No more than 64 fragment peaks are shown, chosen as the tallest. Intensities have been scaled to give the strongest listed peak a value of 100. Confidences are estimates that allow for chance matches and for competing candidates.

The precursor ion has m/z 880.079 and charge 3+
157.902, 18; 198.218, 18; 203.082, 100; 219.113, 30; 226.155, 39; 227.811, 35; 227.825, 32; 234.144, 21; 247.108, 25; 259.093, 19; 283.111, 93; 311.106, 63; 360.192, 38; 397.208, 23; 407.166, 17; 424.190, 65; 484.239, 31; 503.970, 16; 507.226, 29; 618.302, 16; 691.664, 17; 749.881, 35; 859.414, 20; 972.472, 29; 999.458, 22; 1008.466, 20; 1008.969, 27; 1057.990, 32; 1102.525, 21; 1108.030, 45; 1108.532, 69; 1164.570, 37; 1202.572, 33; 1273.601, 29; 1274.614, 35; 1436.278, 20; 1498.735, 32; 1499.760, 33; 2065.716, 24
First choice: M[Oxidation]YLTVEEEEPKATEFGGNLSYSK, probability 90%
Chemical formula: C116H176N26O42S | Matched intensity: 62% | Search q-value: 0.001
Annotated peaks:
234.14: y2
397.21: y3
484.24: y4
972.47: y9
1202.57: y11
1273.60: y12
1498.74: y14
749.88: y14^2
1108.03: y20^2
1164.57: y21^2
311.11: b2
424.19: b3
999.46: y18-NH3^2
247.11: b2-CH4SO
360.19: b3-CH4SO
507.23: b4-H2O
283.11: a2
226.16: int. PK
259.09: int. EE
1108.53: y20^2 M+1
1274.61: y12 M+1

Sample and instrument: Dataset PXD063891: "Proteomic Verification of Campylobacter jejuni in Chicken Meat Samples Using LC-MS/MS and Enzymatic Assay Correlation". The sample material stems from Campylobacter jejuni. The sample: material: bacterial colonies isolated from retail chicken meat; medium: selective agar, microaerobic, 37 °C; extract: whole-cell lysate, in-gel trypsin digest. Proteins were proteolysed with trypsin. The spectra were recorded on Orbitrap Exploris 240.